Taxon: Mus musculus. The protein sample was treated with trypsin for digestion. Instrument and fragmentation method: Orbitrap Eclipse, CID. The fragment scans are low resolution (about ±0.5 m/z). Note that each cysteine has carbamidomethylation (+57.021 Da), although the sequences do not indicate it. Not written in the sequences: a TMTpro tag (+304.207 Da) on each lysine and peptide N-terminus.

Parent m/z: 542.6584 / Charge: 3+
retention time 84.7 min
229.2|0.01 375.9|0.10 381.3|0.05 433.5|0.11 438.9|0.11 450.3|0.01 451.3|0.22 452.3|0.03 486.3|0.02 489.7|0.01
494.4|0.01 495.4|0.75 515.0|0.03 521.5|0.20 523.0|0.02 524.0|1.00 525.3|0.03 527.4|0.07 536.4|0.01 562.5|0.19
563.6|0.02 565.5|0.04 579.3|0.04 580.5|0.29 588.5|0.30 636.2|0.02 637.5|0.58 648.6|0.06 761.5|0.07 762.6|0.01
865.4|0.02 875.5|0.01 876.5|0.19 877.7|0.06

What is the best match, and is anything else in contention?
ETLIDLGT[Formyl]K 0.90

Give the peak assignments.
451.3 is y1 | 580.5 is y2 | 637.5 is y3 | 375.9 is y4++ | 648.6 is b3 | 761.5 is b4 | 381.3 is b4++ | 876.5 is b5 | 438.9 is b5++ | 495.4 is b6++ | 524.0 is b7++ | 588.5 is b8++ | 562.5 is y2-H2O | 515.0 is b7-H2O++ | 579.3 is b8-H2O++ | 433.5 is y5++ or y1-H2O | 452.3 is y1 isotope | 563.6 is y2-H2O isotope | 762.6 is b4 isotope | 877.7 is b5 isotope